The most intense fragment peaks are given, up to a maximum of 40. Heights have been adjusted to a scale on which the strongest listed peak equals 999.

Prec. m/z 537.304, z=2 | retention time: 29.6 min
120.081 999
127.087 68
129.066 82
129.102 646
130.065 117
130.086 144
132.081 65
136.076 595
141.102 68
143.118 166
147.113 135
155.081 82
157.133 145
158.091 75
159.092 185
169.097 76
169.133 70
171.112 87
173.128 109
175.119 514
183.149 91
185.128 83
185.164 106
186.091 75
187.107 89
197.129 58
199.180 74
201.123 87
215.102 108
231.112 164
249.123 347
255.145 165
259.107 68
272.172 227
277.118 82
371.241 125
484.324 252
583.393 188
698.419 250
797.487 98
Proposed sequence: EFVDVIVPR
Match confidence: very high
Modified residues: none
Explained intensity: 52%
Backbone bonds with an ion: 7 of 8
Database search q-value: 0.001
Stretches of unproven order: E1-F2
Marked peaks: y1 (175.12), y2 (272.17), y3 (371.24), y4 (484.32), y5 (583.39), y6 (698.42), y7 (797.49), b2 (277.12), y1-NH3 (158.09), y2-NH3 (255.15), b2-H2O (259.11), a2 (249.12), int(VP-CO) (169.13), int(VD-CO) (187.11), int(VP) (197.13), int(VD) (215.10), immonium F (120.08)

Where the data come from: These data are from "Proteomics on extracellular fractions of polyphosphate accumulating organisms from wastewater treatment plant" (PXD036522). Experimental condition: organism: polyphosphate accumulating organism enrichment (Ca. Accumulibacter, Dechloromonas); material: extracellular polymeric substances of enrichment biomass; treatment: 13C-acetate labelling; medium: mineral medium with acetate and yeast extract; setting: anaerobic-aerobic sequencing batch reactor, end of aerobic phase; extract: alkaline EPS extraction (0.1 M NaOH, 80 °C). The enzyme used for digestion was trypsin. Spectra were recorded on Q Exactive using HCD fragmentation.